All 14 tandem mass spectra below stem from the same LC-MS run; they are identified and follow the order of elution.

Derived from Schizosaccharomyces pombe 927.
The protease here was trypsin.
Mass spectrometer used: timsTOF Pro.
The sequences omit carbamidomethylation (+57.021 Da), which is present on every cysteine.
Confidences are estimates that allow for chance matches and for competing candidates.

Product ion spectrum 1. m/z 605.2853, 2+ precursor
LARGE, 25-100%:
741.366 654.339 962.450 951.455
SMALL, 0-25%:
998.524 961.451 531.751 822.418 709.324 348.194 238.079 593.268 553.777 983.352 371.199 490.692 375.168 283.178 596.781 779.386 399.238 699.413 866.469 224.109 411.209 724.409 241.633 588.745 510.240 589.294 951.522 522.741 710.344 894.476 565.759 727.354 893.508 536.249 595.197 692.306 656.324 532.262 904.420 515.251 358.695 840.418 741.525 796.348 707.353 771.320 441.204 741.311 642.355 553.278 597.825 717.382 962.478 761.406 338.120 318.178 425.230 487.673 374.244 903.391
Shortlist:
1. FTGYSGPHSTR (prob. 0.99)
Mods: none; Theoretical neutral mass: 1208.5574 Da; Intensity explained: 25%; Measured neutral mass: 1208.556 Da; Order not fixed by the main ion series: G6-R11
Interpreted peaks: 741.366 [y7]; 654.339 [y6]; 961.451 [y9]; 531.751 [y10(2+)]; 596.781 [parent-NH3(2+)]; 522.741 [y10-H2O(2+)]; 692.306 [b7-H2O]; 904.420 [y8]

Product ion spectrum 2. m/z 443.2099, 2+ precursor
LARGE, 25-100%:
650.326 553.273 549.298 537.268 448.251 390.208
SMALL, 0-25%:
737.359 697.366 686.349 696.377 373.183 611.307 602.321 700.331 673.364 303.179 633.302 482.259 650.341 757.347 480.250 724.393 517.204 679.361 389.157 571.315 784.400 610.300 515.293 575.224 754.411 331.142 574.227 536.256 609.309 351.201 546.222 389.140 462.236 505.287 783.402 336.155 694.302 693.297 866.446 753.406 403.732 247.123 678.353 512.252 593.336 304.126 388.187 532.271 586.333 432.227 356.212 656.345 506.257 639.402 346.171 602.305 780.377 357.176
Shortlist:
1. QGYGEGFK (prob. 0.90)
Mods: none; Theoretical neutral mass: 884.4028 Da; Intensity explained: 13%; Measured neutral mass: 884.405 Da; Order not fixed by the main ion series: G6-K8
Interpreted peaks: 537.268 [y5]; 700.331 [y6]; 757.347 [y7]; 480.250 [y4]; 517.204 [b5-H2O]; 331.142 [b3-H2O]; 574.227 [b6-H2O]; 351.201 [y3]; 389.140 [b4-NH3]; 462.236 [y4-H2O]

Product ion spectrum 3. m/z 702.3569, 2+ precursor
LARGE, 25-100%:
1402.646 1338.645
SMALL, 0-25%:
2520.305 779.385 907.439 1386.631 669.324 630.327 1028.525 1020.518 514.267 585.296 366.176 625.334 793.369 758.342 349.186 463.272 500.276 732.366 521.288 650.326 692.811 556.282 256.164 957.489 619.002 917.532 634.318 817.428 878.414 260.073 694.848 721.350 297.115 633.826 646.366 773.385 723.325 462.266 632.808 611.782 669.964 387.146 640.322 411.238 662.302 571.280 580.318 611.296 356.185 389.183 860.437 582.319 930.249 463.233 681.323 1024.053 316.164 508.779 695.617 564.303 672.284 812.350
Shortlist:
1. SGPAAIQEETSVSK (prob. 0.90)
Mods: none; Theoretical neutral mass: 1402.6940 Da; Intensity explained: 14%; Measured neutral mass: 1402.699 Da; Order not fixed by the main ion series: S1-G2, P3-A5, T10-K14
Interpreted peaks: 779.385 [y7]; 907.439 [y8]; 630.327 [y12(2+)]; 1020.518 [y9]; 366.176 [b5-H2O]; 625.334 [b7]; 521.288 [y5]; 650.326 [y6]

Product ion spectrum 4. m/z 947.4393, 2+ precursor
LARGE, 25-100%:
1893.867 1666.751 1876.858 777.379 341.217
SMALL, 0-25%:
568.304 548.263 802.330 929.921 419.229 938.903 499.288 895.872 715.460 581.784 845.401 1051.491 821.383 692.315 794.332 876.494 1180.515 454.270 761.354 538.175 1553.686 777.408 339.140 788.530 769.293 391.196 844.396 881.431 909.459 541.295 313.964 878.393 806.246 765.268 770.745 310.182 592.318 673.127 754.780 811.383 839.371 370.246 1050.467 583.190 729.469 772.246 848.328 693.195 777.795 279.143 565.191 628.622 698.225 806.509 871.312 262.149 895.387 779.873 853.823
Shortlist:
1. NLLGTSEEDGTTQEANSK (prob. 0.90)
Mods: none; Theoretical neutral mass: 1892.8599 Da; Intensity explained: 42%; Measured neutral mass: 1892.864 Da; Order not fixed by the main ion series: N1-L2, G4-T5, S6-E8, D9-T11, T12-Q13, A15-K18
Interpreted peaks: 1893.867 [parent]; 1666.751 [y16]; 777.379 [y7]; 341.217 [b3]; 568.304 [b6-H2O]; 548.263 [y5]; 419.229 [y4]; 499.288 [b5]; 1553.686 [y15]; 844.396 [b8]; 1050.467 [y10]

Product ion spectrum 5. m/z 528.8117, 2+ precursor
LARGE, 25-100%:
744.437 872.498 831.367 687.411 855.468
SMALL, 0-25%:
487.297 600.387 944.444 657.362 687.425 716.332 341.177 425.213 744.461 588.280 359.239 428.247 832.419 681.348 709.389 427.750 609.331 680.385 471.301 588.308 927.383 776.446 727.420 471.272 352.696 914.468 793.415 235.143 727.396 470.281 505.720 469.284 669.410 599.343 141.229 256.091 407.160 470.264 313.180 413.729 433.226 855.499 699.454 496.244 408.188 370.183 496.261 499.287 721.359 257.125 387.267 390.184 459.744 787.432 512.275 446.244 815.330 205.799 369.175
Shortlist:
1. AIQGSIQLAR (prob. 0.99)
Mods: none; Theoretical neutral mass: 1055.6087 Da; Intensity explained: 54%; Measured neutral mass: 1055.609 Da; Order not fixed by the main ion series: A1-I2, L8-R10
Interpreted peaks: 744.437 [y7]; 872.498 [y8]; 687.411 [y6]; 855.468 [y8-NH3]; 487.297 [y4]; 600.387 [y5]; 359.239 [y3]; 681.348 [b7-NH3]; 427.750 [y8-H2O(2+)]; 680.385 [b7-H2O]; 727.420 [y7-NH3]; 469.284 [y4-H2O]; 669.410 [y6-H2O]; 470.264 [y4-NH3]
Probably co-isolated: ILDQYYSR (2+, m/z 529.27): 425.213 [y3]; 588.280 [y4]; 716.332 [y5]; 831.367 [y6]; 944.444 [y7]

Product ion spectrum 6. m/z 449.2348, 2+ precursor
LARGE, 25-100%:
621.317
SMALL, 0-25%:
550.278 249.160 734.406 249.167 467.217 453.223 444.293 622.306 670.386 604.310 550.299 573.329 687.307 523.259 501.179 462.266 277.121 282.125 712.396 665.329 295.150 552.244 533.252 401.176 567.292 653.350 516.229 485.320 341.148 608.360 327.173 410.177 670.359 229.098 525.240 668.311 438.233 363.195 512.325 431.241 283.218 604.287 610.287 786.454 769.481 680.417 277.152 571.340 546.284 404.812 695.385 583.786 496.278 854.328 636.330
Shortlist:
1. YIAPMFR (prob. 0.95)
Mods: none; Theoretical neutral mass: 896.4578 Da; Intensity explained: 43%; Measured neutral mass: 896.455 Da; Order not fixed by the main ion series: M5-R7
Interpreted peaks: 621.317 [y5]; 550.278 [y4]; 249.160 [a2]; 734.406 [y6]; 453.223 [y3]; 533.252 [y4-NH3]; 229.098 [PM internal]; 604.287 [y5-NH3]; 277.152 [b2]

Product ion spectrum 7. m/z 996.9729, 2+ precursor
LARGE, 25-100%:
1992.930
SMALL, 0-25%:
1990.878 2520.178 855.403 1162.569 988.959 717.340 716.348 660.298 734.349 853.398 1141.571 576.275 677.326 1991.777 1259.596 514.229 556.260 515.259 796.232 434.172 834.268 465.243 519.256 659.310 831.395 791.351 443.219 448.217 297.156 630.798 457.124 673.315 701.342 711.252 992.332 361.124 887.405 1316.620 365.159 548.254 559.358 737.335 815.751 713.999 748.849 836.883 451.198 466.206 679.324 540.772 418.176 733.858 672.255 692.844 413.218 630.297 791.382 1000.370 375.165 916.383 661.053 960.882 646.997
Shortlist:
1. GNLQYTGPPPDYDEAIRS (prob. 0.90)
Mods: none; Theoretical neutral mass: 1991.9225 Da; Intensity explained: 41%; Measured neutral mass: 1991.931 Da; Order not fixed by the main ion series: G1-Q4, P9-D11, Y12-S18
Interpreted peaks: 1992.930 [parent]; 716.348 [b7-H2O]; 660.298 [b6-NH3]; 734.349 [b7]; 853.398 [y7]; 576.275 [b5]; 677.326 [b6]; 1259.596 [y11]; 659.310 [b6-H2O]; 831.395 [b8]; 630.798 [y11(2+) M+1]; 673.315 [y6-NH3]; 1316.620 [y12]; 413.218 [b4]; 630.297 [y11(2+)]

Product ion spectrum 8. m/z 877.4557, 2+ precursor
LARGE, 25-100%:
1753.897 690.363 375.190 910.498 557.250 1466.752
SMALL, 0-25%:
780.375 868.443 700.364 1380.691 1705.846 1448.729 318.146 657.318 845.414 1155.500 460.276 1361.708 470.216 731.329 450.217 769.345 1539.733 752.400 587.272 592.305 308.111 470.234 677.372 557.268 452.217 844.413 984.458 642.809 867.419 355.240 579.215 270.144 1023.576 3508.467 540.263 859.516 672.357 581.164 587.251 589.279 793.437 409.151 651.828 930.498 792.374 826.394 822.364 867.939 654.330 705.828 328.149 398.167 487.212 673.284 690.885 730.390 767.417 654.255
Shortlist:
1. SSLSPGDSLPILHTDSK (prob. 0.90)
Mods: none; Theoretical neutral mass: 1752.8894 Da; Intensity explained: 46%; Measured neutral mass: 1752.897 Da; Order not fixed by the main ion series: S1-L3, P5-S8, P10-I11, T14-K17
Interpreted peaks: 1753.897 [parent]; 690.363 [y13(2+)]; 375.190 [b4]; 910.498 [y8]; 1466.752 [y14]; 868.443 [parent-H2O(2+)]; 700.364 [y6]; 1448.729 [y14-H2O]; 1361.708 [y13-H2O]; 731.329 [b8]; 450.217 [y4]; 587.272 [y5]; 844.413 [b9]; 270.144 [b3-H2O]; 1023.576 [y9]; 826.394 [b9-H2O]

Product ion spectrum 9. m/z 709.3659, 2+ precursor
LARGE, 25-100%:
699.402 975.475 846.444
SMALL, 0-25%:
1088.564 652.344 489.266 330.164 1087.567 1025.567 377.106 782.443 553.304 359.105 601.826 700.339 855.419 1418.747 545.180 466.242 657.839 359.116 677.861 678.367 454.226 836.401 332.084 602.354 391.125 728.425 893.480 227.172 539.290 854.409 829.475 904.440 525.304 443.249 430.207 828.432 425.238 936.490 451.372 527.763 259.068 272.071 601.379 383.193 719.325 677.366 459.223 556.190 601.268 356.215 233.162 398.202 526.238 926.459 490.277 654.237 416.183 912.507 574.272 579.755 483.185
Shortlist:
1. TDILEM[Oxidation]PIGDAVK (prob. 0.99)
Mods: oxidation on M6; Theoretical neutral mass: 1416.7170 Da; Intensity explained: 46%; Measured neutral mass: 1416.717 Da; Order not fixed by the main ion series: T1-I3, G9-K13
Interpreted peaks: 699.402 [y7]; 975.475 [y9]; 846.444 [y8]; 1088.564 [y10]; 489.266 [y5]; 330.164 [b3]; 782.443 [y8-CH4SO]; 454.226 [PIGDA internal]; 602.354 [y6]; 443.249 [b4]; 828.432 [y8-H2O]; 425.238 [b4-H2O]; 383.193 [PIGD internal]; 719.325 [b6]; 677.366 [parent-CH4SO(2+)]; 356.215 [ILE internal]

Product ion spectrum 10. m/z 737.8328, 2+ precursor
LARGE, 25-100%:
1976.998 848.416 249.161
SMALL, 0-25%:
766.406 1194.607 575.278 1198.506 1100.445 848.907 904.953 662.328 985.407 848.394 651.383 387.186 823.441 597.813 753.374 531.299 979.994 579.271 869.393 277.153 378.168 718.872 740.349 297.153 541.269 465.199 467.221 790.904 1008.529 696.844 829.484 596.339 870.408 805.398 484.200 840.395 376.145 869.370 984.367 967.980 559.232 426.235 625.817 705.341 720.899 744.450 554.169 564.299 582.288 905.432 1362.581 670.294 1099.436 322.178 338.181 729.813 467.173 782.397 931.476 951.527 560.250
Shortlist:
1. IYVDDMYGDIDR (prob. 0.90)
Mods: none; Theoretical neutral mass: 1473.6446 Da; Intensity explained: 13%; Measured neutral mass: 1473.651 Da; Order not fixed by the main ion series: I1-Y2, D4-Y7, G8-R12
Interpreted peaks: 249.161 [a2]; 575.278 [y5]; 1198.506 [y10]; 277.153 [b2]; 484.200 [y8-NH3(2+)]; 1099.436 [y9]

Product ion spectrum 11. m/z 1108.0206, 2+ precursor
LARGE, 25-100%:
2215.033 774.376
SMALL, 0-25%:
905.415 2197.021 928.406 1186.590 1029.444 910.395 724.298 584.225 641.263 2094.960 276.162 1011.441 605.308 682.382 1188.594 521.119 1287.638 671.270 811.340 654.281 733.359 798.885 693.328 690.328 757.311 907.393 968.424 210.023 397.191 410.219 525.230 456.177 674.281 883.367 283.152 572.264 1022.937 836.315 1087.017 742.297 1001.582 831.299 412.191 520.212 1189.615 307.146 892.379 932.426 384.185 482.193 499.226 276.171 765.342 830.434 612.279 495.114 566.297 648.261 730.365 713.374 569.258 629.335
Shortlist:
1. YTFGDGTSVTPALMPANTDTR (prob. 0.90)
Mods: none; Theoretical neutral mass: 2214.0263 Da; Intensity explained: 63%; Measured neutral mass: 2214.027 Da; Order not fixed by the main ion series: Y1-F3, G4-D5, S8-V9, P11-L13, P15-D19, T20-R21
Interpreted peaks: 2215.033 [parent]; 774.376 [y7]; 905.415 [y8]; 928.406 [b9]; 1186.590 [y11]; 1029.444 [b10]; 910.395 [b9-H2O]; 724.298 [b7-H2O]; 584.225 [b5]; 641.263 [b6]; 1011.441 [b10-H2O]; 1287.638 [y12]; 811.340 [b8-H2O]; 742.297 [b7]; 412.191 [b3]; 384.185 [a3]; 276.171 [y2]

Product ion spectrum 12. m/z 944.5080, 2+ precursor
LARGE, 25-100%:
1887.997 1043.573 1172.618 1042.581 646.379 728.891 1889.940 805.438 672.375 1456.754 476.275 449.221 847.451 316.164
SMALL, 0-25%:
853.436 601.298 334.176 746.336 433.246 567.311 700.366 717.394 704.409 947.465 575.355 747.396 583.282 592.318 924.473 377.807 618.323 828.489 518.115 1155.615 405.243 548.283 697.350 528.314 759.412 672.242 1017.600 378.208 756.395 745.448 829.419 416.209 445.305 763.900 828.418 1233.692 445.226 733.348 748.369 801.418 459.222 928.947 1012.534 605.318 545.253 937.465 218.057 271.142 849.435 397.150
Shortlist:
1. VSFVNGLEPAEVGIVETK (prob. 0.90)
Mods: none; Theoretical neutral mass: 1886.9989 Da; Intensity explained: 19%; Measured neutral mass: 1887.001 Da; Order not fixed by the main ion series: V1-F3, N5-L7, P9-E11, G13-I14, V15-K18
Interpreted peaks: 1042.581 [y10]; 646.379 [y6]; 476.275 [y4]; 316.164 [b3-H2O]; 334.176 [b3]; 433.246 [b4]; 700.366 [b7-NH3]; 717.394 [b7]; 745.448 [y7]; 829.419 [b8-NH3]

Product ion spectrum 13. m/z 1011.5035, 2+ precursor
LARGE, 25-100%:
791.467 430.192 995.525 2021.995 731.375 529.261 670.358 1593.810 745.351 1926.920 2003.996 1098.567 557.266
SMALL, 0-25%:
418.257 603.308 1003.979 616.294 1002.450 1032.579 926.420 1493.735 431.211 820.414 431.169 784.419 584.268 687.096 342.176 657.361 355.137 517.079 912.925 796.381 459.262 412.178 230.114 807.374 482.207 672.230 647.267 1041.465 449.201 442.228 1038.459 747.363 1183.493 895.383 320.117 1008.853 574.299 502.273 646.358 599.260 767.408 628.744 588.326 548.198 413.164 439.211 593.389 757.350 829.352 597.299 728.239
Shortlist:
1. SNIDVSFYTGM[Oxidation]PTLFSVK (prob. 0.90)
Mods: oxidation on M11; Theoretical neutral mass: 2020.9816 Da; Intensity explained: 38%; Measured neutral mass: 2020.992 Da; Order not fixed by the main ion series: S1-D4, F7-Y8, G10-M11, P12-K18
Interpreted peaks: 791.467 [y7]; 430.192 [b4]; 995.525 [y9]; 2021.995 [parent]; 529.261 [b5]; 745.351 [b7-H2O]; 616.294 [b6]; 1032.579 [y10-CH4SO]; 926.420 [b8]; 1493.735 [y13]; 459.262 [PTLF internal]; 412.178 [b4-H2O]; 449.201 [DVSF internal]; 442.228 [NIDV internal]; 747.363 [y13(2+)]; 599.260 [b6-NH3]; 413.164 [b4-NH3]

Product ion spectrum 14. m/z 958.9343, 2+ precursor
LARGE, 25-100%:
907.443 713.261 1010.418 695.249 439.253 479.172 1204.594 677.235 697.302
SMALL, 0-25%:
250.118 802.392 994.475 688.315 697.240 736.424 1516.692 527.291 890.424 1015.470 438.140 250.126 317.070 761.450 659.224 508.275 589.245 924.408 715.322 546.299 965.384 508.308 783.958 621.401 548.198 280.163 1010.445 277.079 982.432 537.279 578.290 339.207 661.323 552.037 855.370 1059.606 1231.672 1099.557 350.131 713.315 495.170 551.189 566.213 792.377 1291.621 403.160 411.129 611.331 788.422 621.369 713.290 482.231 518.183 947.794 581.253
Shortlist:
1. NYCSTSPLSPIIDSFES (prob. 0.90)
Mods: only the fixed ones; Theoretical neutral mass: 1915.8510 Da; Intensity explained: 43%; Measured neutral mass: 1915.854 Da; Order not fixed by the main ion series: N1-C3, S4-T5, P7-L8, P10-I11, I12-S17
Interpreted peaks: 907.443 [y8]; 713.261 [b6]; 1010.418 [b9]; 695.249 [b6-H2O]; 439.253 [PIID internal]; 479.172 [DSFE internal]; 1204.594 [y11]; 697.302 [y6]; 250.118 [a2]; 994.475 [y9]; 438.140 [b3]; 508.308 [PLSPI internal]; 982.432 [a9]; 350.131 [DSF internal]; 566.213 [y5-H2O]; 792.377 [y7-H2O]; 1291.621 [y12]; 411.129 [YCS internal]